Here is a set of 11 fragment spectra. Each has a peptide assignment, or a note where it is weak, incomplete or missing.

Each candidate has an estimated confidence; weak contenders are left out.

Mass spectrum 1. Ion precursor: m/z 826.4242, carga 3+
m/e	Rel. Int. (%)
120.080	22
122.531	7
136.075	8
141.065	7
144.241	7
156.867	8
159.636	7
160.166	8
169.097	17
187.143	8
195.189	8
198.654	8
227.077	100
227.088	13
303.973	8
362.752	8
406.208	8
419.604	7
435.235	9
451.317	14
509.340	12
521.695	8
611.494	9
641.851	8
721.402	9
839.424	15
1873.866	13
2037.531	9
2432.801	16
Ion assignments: none
Peptide call: no peptide assigned

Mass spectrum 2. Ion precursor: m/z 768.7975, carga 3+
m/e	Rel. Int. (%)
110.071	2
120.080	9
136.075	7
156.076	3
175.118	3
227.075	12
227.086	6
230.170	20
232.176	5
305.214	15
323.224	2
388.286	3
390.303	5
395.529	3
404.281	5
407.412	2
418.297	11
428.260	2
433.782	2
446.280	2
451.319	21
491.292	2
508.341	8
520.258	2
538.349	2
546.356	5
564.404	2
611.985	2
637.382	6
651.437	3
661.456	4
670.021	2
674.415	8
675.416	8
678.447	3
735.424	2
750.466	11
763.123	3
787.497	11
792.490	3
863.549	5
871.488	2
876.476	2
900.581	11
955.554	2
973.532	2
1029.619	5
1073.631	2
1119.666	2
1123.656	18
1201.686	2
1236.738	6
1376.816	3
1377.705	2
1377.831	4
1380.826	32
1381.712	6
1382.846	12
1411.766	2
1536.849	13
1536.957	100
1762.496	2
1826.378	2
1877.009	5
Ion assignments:
y1 +K(tmtpro): 451.32
y2 +I: 564.40
y3 +N: 678.45
y4 +N: 792.49
y5 +Y: 955.55
b5: 1123.66
b6 +I: 1236.74
b7^2+ +L: 675.42
b3-H2O^2+: 446.28
precursor-NH3^3+: 763.12
immonium Y: 136.08
intact tag: 305.21
Peptide call: (tmtpro)-GDK(tmtpro)VDILYNNIK(tmtpro)
Chance of being right: 95%
Close rivals: none
Intensity explained: 19% | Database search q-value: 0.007

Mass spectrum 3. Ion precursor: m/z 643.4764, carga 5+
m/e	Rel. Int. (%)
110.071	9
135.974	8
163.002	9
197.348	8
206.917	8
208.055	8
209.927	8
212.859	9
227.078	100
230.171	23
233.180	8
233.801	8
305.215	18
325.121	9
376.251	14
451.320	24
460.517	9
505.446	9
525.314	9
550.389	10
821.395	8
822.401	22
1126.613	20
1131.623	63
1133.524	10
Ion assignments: none
Peptide call: no peptide assigned

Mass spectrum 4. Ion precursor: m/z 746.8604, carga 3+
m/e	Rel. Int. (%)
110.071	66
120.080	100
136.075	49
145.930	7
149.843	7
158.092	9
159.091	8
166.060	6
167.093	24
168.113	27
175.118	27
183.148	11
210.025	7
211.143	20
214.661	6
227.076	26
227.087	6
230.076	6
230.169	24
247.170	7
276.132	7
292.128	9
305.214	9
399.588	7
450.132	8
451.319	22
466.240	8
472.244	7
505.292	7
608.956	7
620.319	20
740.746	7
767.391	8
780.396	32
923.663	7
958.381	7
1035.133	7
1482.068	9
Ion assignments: none
Peptide call: no peptide assigned

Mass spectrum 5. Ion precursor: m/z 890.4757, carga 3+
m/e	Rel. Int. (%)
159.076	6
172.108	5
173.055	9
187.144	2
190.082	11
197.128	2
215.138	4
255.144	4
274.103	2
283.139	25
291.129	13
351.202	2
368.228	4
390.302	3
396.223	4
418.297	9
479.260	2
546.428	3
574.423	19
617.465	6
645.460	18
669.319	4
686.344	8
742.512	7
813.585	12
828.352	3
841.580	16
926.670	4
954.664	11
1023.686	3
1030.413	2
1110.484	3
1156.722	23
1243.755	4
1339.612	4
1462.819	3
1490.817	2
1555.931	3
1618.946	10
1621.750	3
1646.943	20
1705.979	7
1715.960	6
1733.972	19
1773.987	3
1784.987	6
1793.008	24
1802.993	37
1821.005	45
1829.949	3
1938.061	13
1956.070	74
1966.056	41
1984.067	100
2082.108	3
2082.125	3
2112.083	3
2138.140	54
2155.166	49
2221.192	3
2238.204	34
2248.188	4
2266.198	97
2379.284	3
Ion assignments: none
Peptide call: no confident match

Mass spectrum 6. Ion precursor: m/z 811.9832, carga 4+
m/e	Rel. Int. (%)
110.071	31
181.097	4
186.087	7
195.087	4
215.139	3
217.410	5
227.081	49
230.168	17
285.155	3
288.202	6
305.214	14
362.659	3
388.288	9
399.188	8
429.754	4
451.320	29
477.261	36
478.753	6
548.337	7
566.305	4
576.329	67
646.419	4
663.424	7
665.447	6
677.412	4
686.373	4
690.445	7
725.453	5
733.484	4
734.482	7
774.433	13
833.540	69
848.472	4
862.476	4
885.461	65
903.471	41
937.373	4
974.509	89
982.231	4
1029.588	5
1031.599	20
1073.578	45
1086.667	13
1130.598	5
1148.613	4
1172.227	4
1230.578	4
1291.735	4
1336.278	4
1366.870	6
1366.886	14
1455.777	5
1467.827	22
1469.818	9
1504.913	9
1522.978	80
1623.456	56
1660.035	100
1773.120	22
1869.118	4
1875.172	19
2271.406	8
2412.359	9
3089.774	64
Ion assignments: none
Peptide call: unidentified

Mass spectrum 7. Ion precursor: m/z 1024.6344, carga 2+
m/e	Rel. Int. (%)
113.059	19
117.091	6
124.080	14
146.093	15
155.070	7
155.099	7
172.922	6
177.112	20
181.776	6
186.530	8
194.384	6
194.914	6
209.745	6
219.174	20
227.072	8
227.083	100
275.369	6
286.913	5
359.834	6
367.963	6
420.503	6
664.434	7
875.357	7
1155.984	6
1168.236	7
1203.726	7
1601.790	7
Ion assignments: none
Peptide call: none found

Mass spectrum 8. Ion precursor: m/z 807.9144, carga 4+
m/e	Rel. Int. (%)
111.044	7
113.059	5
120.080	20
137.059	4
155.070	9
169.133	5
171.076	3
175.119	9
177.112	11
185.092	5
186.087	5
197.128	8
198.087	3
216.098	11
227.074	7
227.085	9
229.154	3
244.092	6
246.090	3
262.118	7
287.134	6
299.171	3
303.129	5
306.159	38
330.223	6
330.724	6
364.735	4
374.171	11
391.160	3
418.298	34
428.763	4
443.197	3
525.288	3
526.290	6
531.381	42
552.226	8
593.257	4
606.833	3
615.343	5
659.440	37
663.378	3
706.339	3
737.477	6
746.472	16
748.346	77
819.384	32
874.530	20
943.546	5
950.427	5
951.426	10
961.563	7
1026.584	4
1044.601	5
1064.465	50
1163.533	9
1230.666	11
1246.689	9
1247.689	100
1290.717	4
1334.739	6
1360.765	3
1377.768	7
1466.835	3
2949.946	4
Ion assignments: none
Peptide call: unknown

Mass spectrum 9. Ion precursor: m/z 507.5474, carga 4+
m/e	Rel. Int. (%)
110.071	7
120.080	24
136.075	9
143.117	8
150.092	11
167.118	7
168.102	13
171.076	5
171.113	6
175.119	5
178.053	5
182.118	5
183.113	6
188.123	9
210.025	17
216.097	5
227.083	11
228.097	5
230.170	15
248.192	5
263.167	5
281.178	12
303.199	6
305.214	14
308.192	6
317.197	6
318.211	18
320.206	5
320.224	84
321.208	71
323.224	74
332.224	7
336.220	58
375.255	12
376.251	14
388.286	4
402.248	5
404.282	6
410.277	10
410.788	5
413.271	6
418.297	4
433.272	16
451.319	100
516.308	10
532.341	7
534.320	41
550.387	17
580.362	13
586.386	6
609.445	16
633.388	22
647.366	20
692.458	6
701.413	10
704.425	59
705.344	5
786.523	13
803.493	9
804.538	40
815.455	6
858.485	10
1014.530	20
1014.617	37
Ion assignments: none
Peptide call: no peptide assigned

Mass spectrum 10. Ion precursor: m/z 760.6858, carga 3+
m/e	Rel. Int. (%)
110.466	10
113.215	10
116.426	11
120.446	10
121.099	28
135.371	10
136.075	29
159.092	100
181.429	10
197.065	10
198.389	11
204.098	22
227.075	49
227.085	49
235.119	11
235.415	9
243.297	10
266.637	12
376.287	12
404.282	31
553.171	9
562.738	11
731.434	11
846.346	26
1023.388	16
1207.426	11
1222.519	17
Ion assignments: none
Peptide call: unassigned

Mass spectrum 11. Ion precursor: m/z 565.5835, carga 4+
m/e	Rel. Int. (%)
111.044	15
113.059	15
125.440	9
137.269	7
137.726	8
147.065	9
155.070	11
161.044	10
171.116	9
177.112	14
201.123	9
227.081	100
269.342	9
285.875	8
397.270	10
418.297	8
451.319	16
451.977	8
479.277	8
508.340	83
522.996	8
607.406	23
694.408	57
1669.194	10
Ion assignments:
y1 +K(tmtpro): 451.32
y2 +G: 508.34
y3 +V: 607.41
b1 +(tmtpro)-L: 418.30
b3 +FE: 694.41
int(SL): 201.12
Peptide call: (tmtpro)-LFEIDSTSGVVSLVGK(tmtpro)
Chance of being right: 90%
Close rivals: none
Intensity explained: 42% | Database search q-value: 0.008

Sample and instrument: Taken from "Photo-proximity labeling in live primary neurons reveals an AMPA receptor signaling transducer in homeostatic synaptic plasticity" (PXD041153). Species sampled: Rattus norvegicus. Proteins were subjected to digestion with trypsin. Acquisition instrument: Orbitrap Exploris 480. Where isotope peaks gave a fragment's charge, it was converted to its singly charged m/z.